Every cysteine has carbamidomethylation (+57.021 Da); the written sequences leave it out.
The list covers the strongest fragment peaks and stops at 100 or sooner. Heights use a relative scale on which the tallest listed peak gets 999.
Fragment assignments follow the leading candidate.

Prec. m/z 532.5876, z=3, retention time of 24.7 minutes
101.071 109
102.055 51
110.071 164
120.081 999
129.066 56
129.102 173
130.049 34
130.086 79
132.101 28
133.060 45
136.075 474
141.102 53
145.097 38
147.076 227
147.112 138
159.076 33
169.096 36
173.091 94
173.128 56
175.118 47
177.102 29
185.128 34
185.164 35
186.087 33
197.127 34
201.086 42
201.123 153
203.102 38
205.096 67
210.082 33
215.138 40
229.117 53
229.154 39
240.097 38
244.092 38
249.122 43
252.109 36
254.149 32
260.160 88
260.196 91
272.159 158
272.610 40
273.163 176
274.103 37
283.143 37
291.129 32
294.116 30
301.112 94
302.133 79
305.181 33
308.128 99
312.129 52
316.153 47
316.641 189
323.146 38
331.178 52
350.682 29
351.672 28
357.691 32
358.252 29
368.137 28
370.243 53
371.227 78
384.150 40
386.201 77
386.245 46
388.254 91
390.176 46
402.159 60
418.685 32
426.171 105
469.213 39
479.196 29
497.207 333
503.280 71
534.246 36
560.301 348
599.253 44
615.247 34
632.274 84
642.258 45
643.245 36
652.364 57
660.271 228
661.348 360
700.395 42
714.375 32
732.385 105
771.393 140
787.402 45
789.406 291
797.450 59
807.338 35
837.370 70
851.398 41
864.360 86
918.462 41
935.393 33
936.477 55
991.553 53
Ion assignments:
m/z 101.071: immonium Q
m/z 110.071: immonium H
m/z 120.081: immonium F
m/z 129.066: internal GA
m/z 129.102: y1-18
m/z 130.086: y1-17
m/z 136.075: immonium Y
m/z 145.097: internal AT-28
m/z 147.076: a2
m/z 147.112: y1
m/z 159.076: internal TG
m/z 173.091: internal AT
m/z 177.102: internal FG-28
m/z 186.087: internal NA
m/z 205.096: internal FG
m/z 244.092: internal DQ
m/z 252.109: internal HN
m/z 260.196: y2
m/z 274.103: internal TGD
m/z 294.116: b3-18
m/z 301.112: internal GDQ
m/z 312.129: b3
m/z 323.146: internal HNA
m/z 331.178: y6^2
m/z 357.691: y7-18^2
m/z 370.243: y3-18
m/z 371.227: y3-17
m/z 386.201: y8-18^2
m/z 388.254: y3
m/z 402.159: internal TGDQ
m/z 426.171: b4
m/z 469.213: a5
m/z 479.196: b5-18
m/z 497.207: b5
m/z 503.280: y4
m/z 560.301: y5
m/z 632.274: a6
m/z 642.258: b6-18
m/z 643.245: b6-17
m/z 660.271: b6
m/z 661.348: y6
m/z 714.375: y7-18
m/z 732.385: y7
m/z 771.393: y8-18
m/z 789.406: y8
m/z 807.338: b7
m/z 864.360: b8
m/z 918.462: y9-18
m/z 935.393: b9
m/z 936.477: y9
ID: SSHNAYFGATGDQLK [0.99]
Elemental formula: C69H102N20O24
Protein: Fascin (LOC116297236, A0A6P8I187)
Observed mass: 1594.741 Da
Stretches of unproven order: S1-H3

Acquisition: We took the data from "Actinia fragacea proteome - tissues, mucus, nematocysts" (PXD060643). Sample species: Actinia fragacea. Sample conditions: extract: SDT buffer protein extract, trypsin digest. The proteins underwent trypsin digestion. Recorded on Q Exactive HF.